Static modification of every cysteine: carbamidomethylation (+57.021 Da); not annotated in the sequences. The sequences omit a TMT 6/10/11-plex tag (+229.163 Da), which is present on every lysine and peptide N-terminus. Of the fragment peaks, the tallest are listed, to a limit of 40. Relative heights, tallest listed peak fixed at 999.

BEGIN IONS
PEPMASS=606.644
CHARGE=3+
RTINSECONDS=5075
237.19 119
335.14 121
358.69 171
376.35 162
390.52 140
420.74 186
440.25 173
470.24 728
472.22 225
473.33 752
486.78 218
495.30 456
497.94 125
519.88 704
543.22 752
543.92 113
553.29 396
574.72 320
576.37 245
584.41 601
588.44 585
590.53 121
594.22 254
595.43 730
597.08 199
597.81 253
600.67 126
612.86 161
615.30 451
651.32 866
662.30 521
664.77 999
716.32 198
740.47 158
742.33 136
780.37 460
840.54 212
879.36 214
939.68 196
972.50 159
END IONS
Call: GAASVPGAVVEGVCCR, 99%
Mods: only the fixed ones
Monoisotopic mass: 1816.9127 Da
Bonds covered: 8 of 15
Protein: LOG family protein YvdD (PAPYR_5290, A0ABQ8UK35)
Protein positions: 58-73
Observed mass: 1816.910 Da
Stretches of unproven order: G1-V5, P6-A8, C15-R16
Matched peaks: 335.14 = y2, 420.74 = b8++, 440.25 = y7++, 470.24 = b9++, 495.30 = y3, 519.88 = b10++, 576.37 = y4-H2O, 584.41 = b11++, 594.22 = y4, 600.67 = prec-H2O+++, 612.86 = b12++, 615.30 = b5, 651.32 = y5, 662.30 = b13++, 742.33 = b14++, 780.37 = y6, 840.54 = b8, 879.36 = y7, 939.68 = b9

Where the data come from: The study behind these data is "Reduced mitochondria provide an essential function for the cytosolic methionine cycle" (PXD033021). The sample was taken from Paratrimastix pyriformis. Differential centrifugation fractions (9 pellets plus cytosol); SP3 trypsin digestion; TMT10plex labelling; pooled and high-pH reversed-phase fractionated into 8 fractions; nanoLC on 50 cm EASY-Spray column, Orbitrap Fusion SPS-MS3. Sample details: material: cells; tmt channels: differential centrifugation subcellular fractions (LOPIT). The peptides result from digestion with trypsin. The mass spectrometer used was Orbitrap Fusion, with CID as the fragmentation method. The fragment scans are low resolution (about ±0.5 m/z).